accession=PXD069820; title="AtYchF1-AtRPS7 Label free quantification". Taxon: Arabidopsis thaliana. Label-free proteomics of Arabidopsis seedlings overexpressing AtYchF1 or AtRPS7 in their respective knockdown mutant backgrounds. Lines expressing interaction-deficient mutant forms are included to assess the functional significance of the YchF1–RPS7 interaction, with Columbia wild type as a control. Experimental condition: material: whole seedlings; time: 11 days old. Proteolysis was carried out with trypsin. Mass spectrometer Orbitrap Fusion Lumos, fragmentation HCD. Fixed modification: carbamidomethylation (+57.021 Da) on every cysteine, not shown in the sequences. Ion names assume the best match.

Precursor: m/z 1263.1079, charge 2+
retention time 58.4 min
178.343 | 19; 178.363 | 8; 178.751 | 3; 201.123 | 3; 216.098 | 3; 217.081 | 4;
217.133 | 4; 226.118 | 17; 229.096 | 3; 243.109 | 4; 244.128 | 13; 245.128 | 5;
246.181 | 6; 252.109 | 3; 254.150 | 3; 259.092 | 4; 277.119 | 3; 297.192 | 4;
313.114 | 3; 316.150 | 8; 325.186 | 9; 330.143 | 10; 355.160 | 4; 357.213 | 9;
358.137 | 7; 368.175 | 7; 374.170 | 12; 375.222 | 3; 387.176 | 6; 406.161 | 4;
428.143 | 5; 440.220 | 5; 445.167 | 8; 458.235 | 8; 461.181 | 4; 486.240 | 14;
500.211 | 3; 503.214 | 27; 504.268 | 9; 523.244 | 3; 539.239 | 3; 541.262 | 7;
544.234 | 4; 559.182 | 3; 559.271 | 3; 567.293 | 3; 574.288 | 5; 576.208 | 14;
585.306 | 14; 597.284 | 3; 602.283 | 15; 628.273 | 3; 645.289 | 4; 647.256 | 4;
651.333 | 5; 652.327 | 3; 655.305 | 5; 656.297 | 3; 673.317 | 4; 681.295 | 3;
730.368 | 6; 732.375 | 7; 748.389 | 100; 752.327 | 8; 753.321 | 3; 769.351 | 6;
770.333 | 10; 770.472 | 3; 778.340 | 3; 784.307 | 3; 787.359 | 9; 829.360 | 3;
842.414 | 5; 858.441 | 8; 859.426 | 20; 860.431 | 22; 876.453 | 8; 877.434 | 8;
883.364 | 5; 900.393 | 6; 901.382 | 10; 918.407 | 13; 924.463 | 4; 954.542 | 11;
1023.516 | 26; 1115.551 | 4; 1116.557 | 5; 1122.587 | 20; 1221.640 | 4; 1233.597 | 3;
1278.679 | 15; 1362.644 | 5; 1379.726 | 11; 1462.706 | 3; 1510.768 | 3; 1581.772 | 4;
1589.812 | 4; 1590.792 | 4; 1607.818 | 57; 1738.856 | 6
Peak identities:
924.46 → y8
1278.68 → y11 +QLI
1581.77 → y14 +GDM
368.18 → b3 +MVH
539.24 → b5 +NG
652.33 → b6 +I
900.39 → b16-H2O 2+
Best match: MVHNGIEYGDMQLISEAYDVLK
Assignment confidence: fairly high
PTMs: none
Elemental formula: C111H173N27O36S2
Error: +1.4 ppm
Observed mass: 2524.201 Da